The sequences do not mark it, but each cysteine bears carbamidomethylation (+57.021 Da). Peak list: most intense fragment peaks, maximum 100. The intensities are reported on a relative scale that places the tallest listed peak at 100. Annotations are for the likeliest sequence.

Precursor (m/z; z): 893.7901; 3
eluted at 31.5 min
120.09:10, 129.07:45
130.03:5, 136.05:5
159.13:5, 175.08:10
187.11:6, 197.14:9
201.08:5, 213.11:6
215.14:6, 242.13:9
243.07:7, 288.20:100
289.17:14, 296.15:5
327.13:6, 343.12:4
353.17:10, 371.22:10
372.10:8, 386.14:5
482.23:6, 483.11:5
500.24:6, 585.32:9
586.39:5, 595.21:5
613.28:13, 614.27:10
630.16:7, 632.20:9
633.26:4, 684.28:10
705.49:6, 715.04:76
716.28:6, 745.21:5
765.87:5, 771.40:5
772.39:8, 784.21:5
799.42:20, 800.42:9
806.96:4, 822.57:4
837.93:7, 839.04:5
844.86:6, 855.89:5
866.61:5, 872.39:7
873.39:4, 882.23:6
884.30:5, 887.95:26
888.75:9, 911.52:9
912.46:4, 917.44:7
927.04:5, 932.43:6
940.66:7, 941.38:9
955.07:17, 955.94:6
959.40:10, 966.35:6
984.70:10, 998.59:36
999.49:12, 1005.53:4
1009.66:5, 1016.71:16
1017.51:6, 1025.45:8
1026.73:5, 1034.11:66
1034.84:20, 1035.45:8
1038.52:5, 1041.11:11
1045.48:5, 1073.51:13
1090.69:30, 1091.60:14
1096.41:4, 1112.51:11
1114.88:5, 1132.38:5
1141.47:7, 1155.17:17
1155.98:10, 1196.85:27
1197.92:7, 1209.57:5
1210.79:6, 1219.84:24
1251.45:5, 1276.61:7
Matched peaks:
120.09,Imm-F
175.08,y1
242.13,b2
288.20,y2
353.17,b3-H2O
371.22,b3
482.23,b4-H2O
500.24,b4
585.32,a5
613.28,b5
684.28,b6
715.04,y12++
771.40,b7
772.39,y13++
799.42,y7
800.42,y7 M+1
837.93,y14++
887.95,prec-H2O+++
911.52,y15++
941.38,b16++
955.07,y16++
998.59,y17++
1005.53,b9
1034.11,y18++
1073.51,b19-H2O++
1090.69,y19++
1112.51,y10
1155.17,y20++
1196.85,b21++
1219.84,y21++
1251.45,b11
Assignment: KLEEIASSFMDCRPTDLGLLDLR - confident
PTMs: only the fixed ones; Formula: C115H191N31O38S2; Calculated monoisotopic mass: 2678.3408 Da; Error: +2.9 ppm; Explained intensity: 55%; Neutral mass: 2678.348 Da

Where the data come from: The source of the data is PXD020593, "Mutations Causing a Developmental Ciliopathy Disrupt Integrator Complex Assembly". The study covers Drosophila melanogaster and Homo sapiens. Recorded for this sample: strain: S2. Digestion: trypsin. Instrument for these spectra: Orbitrap Fusion. Fragment masses are of low resolution, good to about 0.5 m/z.